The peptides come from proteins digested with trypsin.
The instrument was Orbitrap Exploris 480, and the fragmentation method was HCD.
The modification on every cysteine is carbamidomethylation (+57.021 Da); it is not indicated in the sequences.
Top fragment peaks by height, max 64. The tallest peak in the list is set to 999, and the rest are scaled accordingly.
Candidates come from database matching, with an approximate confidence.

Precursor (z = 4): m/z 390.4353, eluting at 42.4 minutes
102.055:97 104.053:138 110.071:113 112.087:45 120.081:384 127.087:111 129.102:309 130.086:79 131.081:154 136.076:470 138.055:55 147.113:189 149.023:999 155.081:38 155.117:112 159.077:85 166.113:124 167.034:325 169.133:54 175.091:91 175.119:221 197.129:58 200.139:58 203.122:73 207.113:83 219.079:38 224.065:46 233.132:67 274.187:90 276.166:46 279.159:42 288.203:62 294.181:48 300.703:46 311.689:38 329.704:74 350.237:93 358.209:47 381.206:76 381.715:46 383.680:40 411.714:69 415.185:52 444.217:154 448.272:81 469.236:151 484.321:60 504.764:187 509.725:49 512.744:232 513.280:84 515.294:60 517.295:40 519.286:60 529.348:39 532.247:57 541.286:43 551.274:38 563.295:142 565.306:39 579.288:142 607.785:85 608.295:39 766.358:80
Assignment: VMNPVDHPHGGGEGR (prob. 0.50)
Neutral mass: 1557.712 Da
Fragment annotation:
  175.12 y1
  532.25 y6
  766.36 y8
  383.68 y8 2+
  509.73 y10 2+
  607.79 y12 2+
  541.29 b5
  203.12 a2
  102.06 imm(E)
  104.05 imm(M)
  110.07 imm(H)
  112.09 imm(R-NH3)